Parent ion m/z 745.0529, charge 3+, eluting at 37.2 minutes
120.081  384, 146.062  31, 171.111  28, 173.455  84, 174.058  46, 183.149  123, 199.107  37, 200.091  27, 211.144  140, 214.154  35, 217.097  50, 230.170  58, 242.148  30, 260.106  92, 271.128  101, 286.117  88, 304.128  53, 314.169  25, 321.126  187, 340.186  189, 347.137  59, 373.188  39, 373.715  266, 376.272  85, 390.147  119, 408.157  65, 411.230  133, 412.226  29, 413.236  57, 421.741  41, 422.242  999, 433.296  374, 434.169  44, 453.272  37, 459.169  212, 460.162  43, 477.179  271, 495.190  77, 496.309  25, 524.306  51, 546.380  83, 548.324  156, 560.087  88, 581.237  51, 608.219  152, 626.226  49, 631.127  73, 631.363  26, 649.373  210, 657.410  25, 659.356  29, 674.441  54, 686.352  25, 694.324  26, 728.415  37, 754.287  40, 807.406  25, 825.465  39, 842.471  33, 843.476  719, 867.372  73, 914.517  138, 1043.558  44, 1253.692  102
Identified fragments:
y1: 376.272
y2: 433.296
y3: 548.324
y4: 649.373
y5++: 373.715
y6: 843.476
y6++: 422.242
y7: 914.517
y8: 1043.558
y10: 1253.692
b1: 174.058
b2: 321.126
b3: 408.157
b4: 495.190
b5: 626.226
b6: 754.287
b7: 867.372
y4-H2O: 631.363
y5-H2O: 728.415
y6-H2O: 825.465
y6-H2O++: 413.236
b3-H2O: 390.147
b4-H2O: 477.179
b5-H2O: 608.219
a1: 146.062
int. PT-CO: 171.111
int. LP-CO: 183.149
int. PT: 199.107
int. LP: 211.144
int. QI-CO: 214.154
int. QI: 242.148
int. MQ: 260.106
int. LEA: 314.169
int. PLE: 340.186
int. SMQ: 347.137
int. MQI: 373.188
int. SSMQ: 434.169
int. LPLE: 453.272
Imm-F: 120.081
whole tag: 230.170
Matches: {"[Acetyl]-MFSSMQILPLEAPPTDGK[TMT6plex]": "99%"}
Modified residues: acetylation on the N-terminus and a TMT 6/10/11-plex tag on K18 | Elemental formula: C97[13C]4H162N21[15N]O30S2 | Share of listed intensity explained: 80% | Cleavages seen: 16 of 17 | Measured neutral mass: 2232.137 Da

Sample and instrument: Sampled organism(s): Arabidopsis thaliana. Sample conditions: material: seedling. Cleavage enzyme: trypsin. Note that the data were acquired on Q Exactive with HCD fragmentation.